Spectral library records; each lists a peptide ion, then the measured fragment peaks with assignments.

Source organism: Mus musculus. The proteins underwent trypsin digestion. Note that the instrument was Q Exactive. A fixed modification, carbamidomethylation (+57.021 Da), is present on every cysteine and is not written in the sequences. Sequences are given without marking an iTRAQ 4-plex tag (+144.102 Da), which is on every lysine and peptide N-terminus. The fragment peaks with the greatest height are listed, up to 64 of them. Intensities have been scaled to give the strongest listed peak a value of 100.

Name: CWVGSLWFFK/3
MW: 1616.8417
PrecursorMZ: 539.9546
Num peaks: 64
102.055 4
110.071 5
120.081 53 imm. F
130.065 10
132.081 6
136.076 10
145.108 11 cleaved tag
154.047 7
156.076 11
159.092 100 imm. W
170.060 10
175.118 4
178.210 8
187.087 11
201.087 4
215.085 4
229.154 4
234.128 4
246.156 4
267.149 6
277.144 6 a1
281.649 10
283.048 5
289.133 7
291.215 79 y1
301.199 4
305.140 24 b1
306.160 4
379.187 3
404.299 17
405.258 3
431.237 5
438.283 88 y2
463.223 3 a2
471.305 4
491.219 25 b2
515.332 5
517.253 4
533.343 5
545.279 16
562.293 7 a3
585.352 57 y3
590.288 24 b3
604.377 5
623.278 7
625.425 5
644.343 8
647.310 18 b4
675.417 5
696.461 6
697.463 8
706.345 5 a5
716.331 52 b5-18
734.341 25 b5
736.359 7
747.413 6
771.432 13 y4
773.386 5
810.548 5
819.432 6 a6
829.415 22 b6-18
847.422 8 b6
901.449 3
972.489 5
Posterior probability: 99%

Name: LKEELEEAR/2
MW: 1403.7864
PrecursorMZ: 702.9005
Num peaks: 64
110.071 13
136.076 12
145.108 66 cleaved tag
158.092 24 y1-17
175.119 100 y1
228.052 8
228.182 14
229.129 10 y2-17
230.197 9 a1
246.156 67 y2
258.192 16 b1
271.176 7
274.151 10
276.150 10
291.215 74
301.199 12
330.189 9
362.252 7
368.229 13
374.252 24 int(KE-28)
375.198 19 y3
388.267 7
394.741 16 b4^2
402.247 7 int(KE)
404.298 7
446.200 39
447.231 9
451.284 9 b5^2
458.272 18
473.320 9
491.331 12
503.223 11
507.288 7 b6-17^2
515.805 16 b6^2
530.387 9 b2
560.243 9
560.318 8
574.368 9
576.274 8
580.326 11 b7^2
586.260 23
586.330 9
603.330 10
604.271 21
617.325 19 y5
631.355 11
638.305 6
644.377 9 int(KEEL)
656.373 30
659.431 14 b3
675.341 7
685.328 7
746.367 14 y6
757.454 7
788.476 21 b4
875.406 19 y7
886.499 7
901.561 10 b5
1015.539 7
1030.607 13 b6
1065.576 9
1147.606 21 y8
1159.639 7 b7
1260.691 80
Posterior probability: 99%

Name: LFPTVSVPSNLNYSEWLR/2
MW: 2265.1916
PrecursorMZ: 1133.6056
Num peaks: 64
110.071 18
120.081 26 imm. F
136.076 29 imm. Y
138.055 32
145.109 100 cleaved tag
158.092 21 y1-17
171.113 13
175.119 100 y1
178.211 25
181.097 27
185.091 21
199.108 20
204.086 18
207.122 14
230.199 40 a1
235.118 15
258.193 66 b1
271.177 12 y2-17
291.214 36
299.136 22 int(PSN)
342.176 72 int(NLN)
346.176 19 int(FPT)
356.163 20
358.159 21
359.203 30
362.252 29
367.197 30
385.208 21 int(PTVS)
386.253 34
403.162 16 int(SEW)
405.261 53 b2
412.220 12 int(PSNL)
438.281 15
439.285 16
443.254 15
469.248 26
470.250 47
471.210 22
471.246 42
471.340 24
474.284 35 y3
483.251 18
499.337 23
500.249 15
526.263 25 int(PSNLN)
559.339 17
603.363 24 b4
612.421 17
618.324 20
619.321 23
623.363 13
656.419 12
676.340 15
683.459 23
771.454 24 b6-18
789.466 13 b6
888.372 19
987.456 13
1073.484 14
1080.557 18 y8
1115.602 30
1378.676 91 y11
1564.779 42 y13
1861.930 23 y16
Posterior probability: 99%

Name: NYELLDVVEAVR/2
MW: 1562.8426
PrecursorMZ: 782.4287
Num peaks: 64
102.055 12 imm. E
110.071 22
120.081 51
130.065 12
133.043 13
136.076 64 imm. Y
136.333 8
145.109 51 cleaved tag
154.047 16
155.082 11
156.054 9
157.097 11
158.092 14 y1-17
159.092 19
163.119 14
169.097 11
175.119 100 y1
177.902 9
178.198 13
185.092 10
197.129 14
199.071 8
201.124 23
212.103 10
217.081 12
229.117 15
230.200 9
231.114 10
231.157 13 a1
243.134 16
246.157 10
250.807 10
252.511 9
258.193 15
259.152 39 b1
274.188 12 y2
280.166 11
288.202 21
291.214 60
327.203 12
345.225 22 y3
374.157 11
388.231 11
404.301 25
523.263 16 a3
551.259 21 b3
580.284 14
598.295 17
625.305 14
644.332 19
651.320 18
664.340 18 b4
669.331 30
672.405 38 y6
694.380 14
698.321 12
787.428 18 y7
892.448 17 b6
900.522 20 y8
936.951 14
1013.602 17 y9
1067.554 12
1218.593 13
1419.752 26
Posterior probability: 99%

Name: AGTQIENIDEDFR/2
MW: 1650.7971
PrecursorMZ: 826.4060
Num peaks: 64
110.071 11
120.081 11 imm. F
126.055 3
136.075 9
145.108 19 cleaved tag
149.615 6
149.638 9
149.649 5
158.092 11 y1-17
175.119 30 y1
188.150 7 a1
190.097 5
200.140 3
216.146 5 b1
226.082 3 int(EN-18)
230.113 8 int(TQ)
235.108 4
244.092 4 int(EN)
245.076 4 int(DE)
245.173 4 a2
259.153 6
273.168 13 b2
291.215 9
305.161 10 y2-17
322.187 100 y2
330.189 4
344.204 17
346.219 4 a3
356.205 14 b3-18
357.176 4 int(IEN)
360.103 3 int(DED)
374.215 9 b3
391.243 4
414.283 3
415.278 8
432.185 3
437.213 6 y3
443.274 17
458.247 6
474.278 8 a4
484.266 9 b4-18
502.274 28 b4
512.295 8
524.283 3
530.306 6
541.309 36
566.256 18 y4
587.363 5 a5
600.349 5
615.359 11 b5
643.336 4
681.285 4 y5
744.400 9 b6
772.395 4
808.411 3
837.398 6
858.443 8 b7
908.414 7 y7
1037.447 8 y8
1058.566 3
1150.533 7 y9
1261.588 3
1436.666 6 y12
1507.706 7
Posterior probability: 99%